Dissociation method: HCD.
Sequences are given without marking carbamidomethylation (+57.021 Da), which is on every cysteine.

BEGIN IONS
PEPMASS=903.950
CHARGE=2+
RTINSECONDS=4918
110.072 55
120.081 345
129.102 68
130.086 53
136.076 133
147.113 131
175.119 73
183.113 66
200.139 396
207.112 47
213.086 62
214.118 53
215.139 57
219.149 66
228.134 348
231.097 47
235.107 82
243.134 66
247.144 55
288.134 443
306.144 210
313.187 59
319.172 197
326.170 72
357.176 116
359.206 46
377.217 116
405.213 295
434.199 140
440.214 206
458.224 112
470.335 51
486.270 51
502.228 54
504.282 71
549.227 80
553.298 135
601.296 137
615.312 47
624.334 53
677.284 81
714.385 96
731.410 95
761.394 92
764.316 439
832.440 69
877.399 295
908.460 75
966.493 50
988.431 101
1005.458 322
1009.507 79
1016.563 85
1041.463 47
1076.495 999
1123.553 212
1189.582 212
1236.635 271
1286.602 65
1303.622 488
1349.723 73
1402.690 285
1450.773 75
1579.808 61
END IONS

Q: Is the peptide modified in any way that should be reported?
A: No modification to report.

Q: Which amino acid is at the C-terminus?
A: R = arginine.

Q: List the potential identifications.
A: GTFVVNIAQLSQDDSGR 99%

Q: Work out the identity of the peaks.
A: 120.081: imm. F | 175.119: y_1 | 200.139: int NI-CO | 214.118: int VN | 219.149: int FV-CO | 228.134: int NI | 247.144: int FV | 288.134: b_3-H2O | 306.144: b_3 | 313.187: int VVN | 319.172: y_3 | 377.217: a_4 | 405.213: b_4 | 434.199: y_4 | 486.270: b_5-H2O | 504.282: b_5 | 549.227: y_5 | 601.296: b_6-NH3 | 677.284: y_6 | 714.385: b_7-NH3 | 731.410: b_7 | 764.316: y_7 | 877.399: y_8 | 988.431: y_9-NH3 | 1005.458: y_9 | 1076.495: y_10 | 1189.582: y_11 | 1286.602: y_12-NH3 | 1303.622: y_12 | 1402.690: y_13

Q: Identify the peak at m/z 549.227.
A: The signal at m/z 549.227 corresponds to y_5, namely the last 5 residues (DDSGR), charge 1+.

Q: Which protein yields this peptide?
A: Polymeric immunoglobulin receptor (PIGR, P01833), residues 91 to 107.

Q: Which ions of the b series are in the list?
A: b3, b4, b5 and b7.

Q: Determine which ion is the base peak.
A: At m/z 1076.495: y_10, corresponding to the last 10 residues (AQLSQDDSGR), charge 1+.